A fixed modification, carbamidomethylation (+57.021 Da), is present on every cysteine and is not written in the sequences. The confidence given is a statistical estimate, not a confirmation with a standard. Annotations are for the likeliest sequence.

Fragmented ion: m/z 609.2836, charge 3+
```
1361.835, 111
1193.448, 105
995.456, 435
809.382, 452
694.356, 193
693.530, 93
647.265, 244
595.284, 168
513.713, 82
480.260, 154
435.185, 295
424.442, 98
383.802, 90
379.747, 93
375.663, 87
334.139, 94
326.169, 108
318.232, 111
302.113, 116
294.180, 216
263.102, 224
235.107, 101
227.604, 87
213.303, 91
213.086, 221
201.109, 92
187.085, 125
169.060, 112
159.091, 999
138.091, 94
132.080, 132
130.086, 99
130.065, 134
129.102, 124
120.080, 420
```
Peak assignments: 120.080 imm. F; 129.102 y1-H2O; 130.086 y1-NH3; 159.091 imm. W; 213.086 int(PD); 235.107 a2; 263.102 b2; 294.180 y2; 302.113 int(WD); 326.169 int(PDI); 334.139 b3; 435.185 b4; 480.260 y3; 595.284 y4; 647.265 b6; 694.356 y5; 809.382 y6; 995.456 y7
Peptide: FDATPDIAWDVDWFK
Confidence: confident
Modifications: none | Molecular formula: C88H116N18O25 | Monoisotopic mass: 1824.8359 Da | Intensity explained: 73% | Cleavages seen: 10 of 14 | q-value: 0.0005 | Source protein: Protoheme IX farnesyltransferase (ctaB-1, A0A060HMV6) | Species: Nitrososphaera viennensis | Precursor neutral mass: 1824.829 Da

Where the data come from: The biological source of the sample is Nitrososphaera viennensis EN76. The study investigates the subunit composition and structure of the archaeal ammonia monooxygenase (AMO) complex. This dataset holds the in-gel DSSO cross-linking of the AMO band cut from a blue-native PAGE gel of Nitrososphaera viennensis membrane extracts, one sample measured with and without FAIMS at several compensation voltages. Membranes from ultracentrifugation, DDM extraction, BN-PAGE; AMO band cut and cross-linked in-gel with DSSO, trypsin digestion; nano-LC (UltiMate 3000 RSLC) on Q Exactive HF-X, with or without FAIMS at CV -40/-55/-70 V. Experimental condition: strain: EN76; material: membrane protein complex (ammonia monooxygenase band); treatment: DSSO cross-linking; medium: freshwater medium with ammonium chloride and pyruvate, continuous culture; extract: DDM membrane extract, BN-PAGE band 7. The digesting enzyme was trypsin. Note that fragmentation was by HCD.